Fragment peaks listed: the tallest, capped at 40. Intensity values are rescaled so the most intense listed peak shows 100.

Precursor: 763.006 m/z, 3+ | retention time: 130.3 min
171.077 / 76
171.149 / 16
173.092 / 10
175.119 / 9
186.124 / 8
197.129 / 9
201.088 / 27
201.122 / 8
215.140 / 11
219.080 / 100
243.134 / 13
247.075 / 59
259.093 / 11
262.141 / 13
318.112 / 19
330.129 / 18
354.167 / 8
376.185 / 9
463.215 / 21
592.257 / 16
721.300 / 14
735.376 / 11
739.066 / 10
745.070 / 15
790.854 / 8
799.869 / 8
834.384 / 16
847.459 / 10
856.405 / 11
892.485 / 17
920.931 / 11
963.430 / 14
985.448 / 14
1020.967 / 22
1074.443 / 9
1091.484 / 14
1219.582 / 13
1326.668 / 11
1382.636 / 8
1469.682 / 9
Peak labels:
m/z 219.080: a2
m/z 247.075: b2
m/z 201.088: internal AE
m/z 1020.967: y17^2
m/z 463.215: y4
m/z 318.112: b3
m/z 330.129: internal AEE
m/z 834.384: y7
m/z 592.257: y5
m/z 963.430: y8
m/z 1091.484: y9
m/z 985.448: y16^2
m/z 721.300: y6
m/z 243.134: internal EL
m/z 262.141: y2
m/z 1219.582: y10
m/z 215.140: internal EL-28
m/z 920.931: y15^2
m/z 259.093: internal EE
m/z 856.405: y14^2
m/z 173.092: internal AE-28
m/z 1469.682: y12
m/z 376.185: y3
m/z 799.869: y13^2
m/z 1382.636: y11
m/z 790.854: y13-18^2
Rank 1: DMAEELESYKQELEESNDK
ID confidence: 99%
Mods: none | Calculated mass: 2285.9846 Da | Intensity explained: 69% | Cleavages seen: 16 of 18 | Species: Caenorhabditis elegans | Neutral mass: 2285.996 Da

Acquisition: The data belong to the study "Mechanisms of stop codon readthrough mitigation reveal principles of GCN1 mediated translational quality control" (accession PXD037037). Organisms in this study: Caenorhabditis elegans and Homo sapiens. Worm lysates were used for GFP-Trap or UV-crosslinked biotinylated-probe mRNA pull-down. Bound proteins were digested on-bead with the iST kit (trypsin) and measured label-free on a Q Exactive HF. enzyme=trypsin. MS instrument: Q Exactive HF | fragmentation: HCD.